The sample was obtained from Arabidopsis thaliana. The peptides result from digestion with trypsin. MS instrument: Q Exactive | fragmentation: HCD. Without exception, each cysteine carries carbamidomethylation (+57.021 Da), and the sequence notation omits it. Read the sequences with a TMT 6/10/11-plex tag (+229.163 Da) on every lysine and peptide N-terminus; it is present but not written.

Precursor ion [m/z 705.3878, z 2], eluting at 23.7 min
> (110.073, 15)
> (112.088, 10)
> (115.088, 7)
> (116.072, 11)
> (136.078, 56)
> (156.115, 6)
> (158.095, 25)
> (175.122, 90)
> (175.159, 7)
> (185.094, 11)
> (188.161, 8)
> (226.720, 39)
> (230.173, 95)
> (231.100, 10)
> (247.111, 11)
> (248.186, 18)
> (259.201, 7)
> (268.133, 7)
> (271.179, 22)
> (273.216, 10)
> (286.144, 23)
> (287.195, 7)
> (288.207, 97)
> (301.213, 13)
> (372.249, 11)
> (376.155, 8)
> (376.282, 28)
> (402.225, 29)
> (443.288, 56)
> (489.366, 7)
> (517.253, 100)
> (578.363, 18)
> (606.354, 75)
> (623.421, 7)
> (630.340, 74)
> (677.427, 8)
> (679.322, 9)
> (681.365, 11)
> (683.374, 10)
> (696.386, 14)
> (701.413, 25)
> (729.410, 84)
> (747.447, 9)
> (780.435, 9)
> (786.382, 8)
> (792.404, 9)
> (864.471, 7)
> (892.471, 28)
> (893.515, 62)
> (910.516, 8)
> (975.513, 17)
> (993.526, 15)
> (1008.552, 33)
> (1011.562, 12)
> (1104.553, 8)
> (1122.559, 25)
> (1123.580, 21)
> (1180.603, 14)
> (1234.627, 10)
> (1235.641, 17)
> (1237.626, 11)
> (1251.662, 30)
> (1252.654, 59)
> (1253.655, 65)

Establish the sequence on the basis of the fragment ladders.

The precursor's neutral mass is 1408.761 Da, given m/z 705.3878 and charge 2+.

We read the y series from the C-terminus, starting from water plus a proton (19.018):
y1 175.122: +156.104 = R
y2 288.207: +113.085 = L/I
y ion 681.365: +393.158 = an unassigned stretch
y ion 780.435: +99.070 = V
y ion 893.515: +113.080 = L/I
y ion 1008.552: +115.037 = D
y ion 1123.580: +115.028 = D
Subtracting the last y ion from MH+: 286.19 = G with the terminal +229.16

Start at 1.007 (a proton) and follow the b series from the N-terminus:
b1 287.195: +286.188 = G with the terminal +229.16
b2 402.225: +115.030 = D
b3 517.253: +115.028 = D
b4 630.340: +113.087 = L/I
b5 729.410: +99.070 = V
b6 892.471: +163.061 = Y
b7 993.526: +101.055 = T
b8 1122.559: +129.033 = E
b9 1235.641: +113.082 = L/I
Taking water and the last b ion from MH+ leaves 156.12 = R

Record: peptide GDDLVYTELR, matched; mass 1408.740 Da, calculated. Note that the steps do not separate L from I.

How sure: 0.99
Annotation:
m/z 175.122: y1
m/z 288.207: y2
m/z 681.365: y5
m/z 780.435: y6
m/z 893.515: y7
m/z 1008.552: y8
m/z 1123.580: y9
m/z 287.195: b1
m/z 402.225: b2
m/z 517.253: b3
m/z 630.340: b4
m/z 729.410: b5
m/z 892.471: b6
m/z 993.526: b7
m/z 1122.559: b8
m/z 1235.641: b9
m/z 158.095: y1-NH3
m/z 271.179: y2-NH3
m/z 975.513: b7-H2O
m/z 1104.553: b8-H2O
m/z 259.201: a1
m/z 701.413: a5
m/z 864.471: a6
m/z 696.386: prec-H2O++
m/z 231.100: internal TE
m/z 112.088: immonium R-NH3
m/z 136.078: immonium Y
m/z 230.173: whole tag